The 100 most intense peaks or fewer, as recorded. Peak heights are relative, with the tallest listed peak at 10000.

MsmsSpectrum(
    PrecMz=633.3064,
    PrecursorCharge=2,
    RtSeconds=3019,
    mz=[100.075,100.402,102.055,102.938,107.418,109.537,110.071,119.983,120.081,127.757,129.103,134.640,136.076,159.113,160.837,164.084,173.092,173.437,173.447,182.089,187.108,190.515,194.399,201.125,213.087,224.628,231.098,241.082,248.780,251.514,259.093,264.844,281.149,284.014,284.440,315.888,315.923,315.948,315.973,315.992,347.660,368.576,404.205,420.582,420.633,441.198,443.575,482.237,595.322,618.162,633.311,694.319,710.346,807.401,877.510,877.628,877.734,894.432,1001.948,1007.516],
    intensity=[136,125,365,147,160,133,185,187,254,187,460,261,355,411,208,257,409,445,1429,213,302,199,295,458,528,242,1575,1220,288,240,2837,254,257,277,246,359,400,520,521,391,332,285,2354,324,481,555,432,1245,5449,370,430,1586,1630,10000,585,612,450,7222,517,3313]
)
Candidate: EEISPDGSYRL [0.99]
Chemical formula: C54H84N14O21
Theoretical neutral mass: 1264.5935 Da
Precursor mass error: +3.7 ppm
Explained intensity: 68%
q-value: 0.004
Protein: Deubiquitinase MYSM1 (MYSM1, Q5VVJ2)
Organism: Homo sapiens
Observed mass: 1264.598 Da
Stretches of unproven order: G7-L11
Peaks accounted for:
a(1): 102.055
immonium Y: 136.076
internal IS: 201.125
internal PD: 213.087
a(2): 231.098
b(2)-H2O: 241.082
b(2): 259.093
y(7)++: 404.205
b(4)-H2O: 441.198
y(5): 595.322
y(6): 710.346
y(7): 807.401
y(8): 894.432
y(9): 1007.516

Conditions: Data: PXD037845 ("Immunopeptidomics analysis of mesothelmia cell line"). Taxonomy: Homo sapiens. Cryomilled cells lysed in IGEPAL buffer; HLA-I complexes captured with W6/32 antibody, eluted with 10% acetic acid, RP-HPLC fractionated into 48 fractions concatenated to 10; nanoLC C18 Orbitrap Fusion DDA, HCD, no enzyme. No digest: the peptides were measured without adding a protease. Source instrument: Orbitrap Fusion.